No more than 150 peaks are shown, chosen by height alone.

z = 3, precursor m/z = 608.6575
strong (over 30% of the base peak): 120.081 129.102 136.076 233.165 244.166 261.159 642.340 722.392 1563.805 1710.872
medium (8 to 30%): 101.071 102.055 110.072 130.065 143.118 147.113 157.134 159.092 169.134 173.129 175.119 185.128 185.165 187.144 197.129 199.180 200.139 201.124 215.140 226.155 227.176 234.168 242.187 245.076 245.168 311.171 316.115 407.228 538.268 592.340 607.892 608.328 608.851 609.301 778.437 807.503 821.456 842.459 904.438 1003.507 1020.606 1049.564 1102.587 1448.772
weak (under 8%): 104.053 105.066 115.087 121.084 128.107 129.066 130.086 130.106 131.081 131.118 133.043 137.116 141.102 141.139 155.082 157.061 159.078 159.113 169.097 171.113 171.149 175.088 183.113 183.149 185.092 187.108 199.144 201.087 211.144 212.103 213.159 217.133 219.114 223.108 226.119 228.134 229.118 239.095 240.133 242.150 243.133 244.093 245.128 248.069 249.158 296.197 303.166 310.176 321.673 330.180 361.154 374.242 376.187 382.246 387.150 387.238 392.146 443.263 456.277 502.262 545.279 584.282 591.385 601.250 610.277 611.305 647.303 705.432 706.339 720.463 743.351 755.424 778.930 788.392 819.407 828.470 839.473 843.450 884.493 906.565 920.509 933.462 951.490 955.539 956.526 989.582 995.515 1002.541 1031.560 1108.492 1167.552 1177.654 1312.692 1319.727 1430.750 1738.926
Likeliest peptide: IFDEAAKEVVLAMYPK
Match confidence: secure, 99%
Modifications: none; Molecular formula: C85H134N18O24S; Precursor mass error: -1.8 ppm; Explained intensity: 57%; Observed mass: 1822.951 Da; Order taken from the database: L11-A12
What each peak is: 147.11 [y1], 244.17 [y2], 407.23 [y3], 538.27 [y4], 722.39 [y6], 821.46 [y7], 920.51 [y8], 1049.56 [y9], 1177.65 [y10], 1319.73 [y12], 1448.77 [y13], 1563.81 [y14], 1710.87 [y15], 261.16 [b2], 376.19 [b3], 647.30 [b6], 904.44 [b8], 1003.51 [b9], 502.26 [b9²⁺], 1102.59 [b10], 129.10 [y1-H2O], 130.09 [y1-NH3], 226.16 [y2-H2O], 1031.56 [y9-H2O], 1430.75 [y13-H2O], 233.17 [a2], 157.13 [int(LA-CO)], 171.15 [int(VV-CO)], 185.13 [int(LA)], 185.17 [int(VL-CO)], 199.14 [int(VV)], 200.14 [int(AK)], 201.09 [int(EA)], 201.12 [int(EV-CO)], 213.16 [int(VL)], 229.12 [int(EV)], 245.08 [int(DE)], 316.12 [int(DEA)], 387.15 [int(DEAA)], 392.15 [int(FDE)], 456.28 [int(KEVV)], 102.06 [Imm-E], 104.05 [Imm-M], 120.08 [Imm-F], 136.08 [Imm-Y], 121.08 [Imm-F isotope], 130.11 [y1-H2O isotope], 234.17 [a2 isotope], 245.17 [y2 isotope]

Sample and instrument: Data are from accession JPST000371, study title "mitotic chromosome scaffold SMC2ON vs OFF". Source species: Gallus gallus. Conditions of this sample: material: mitotic chromosome scaffold; silac mix: SMC2 on versus SMC2 off. Protease used: trypsin. Source instrument: LTQ Orbitrap Velos.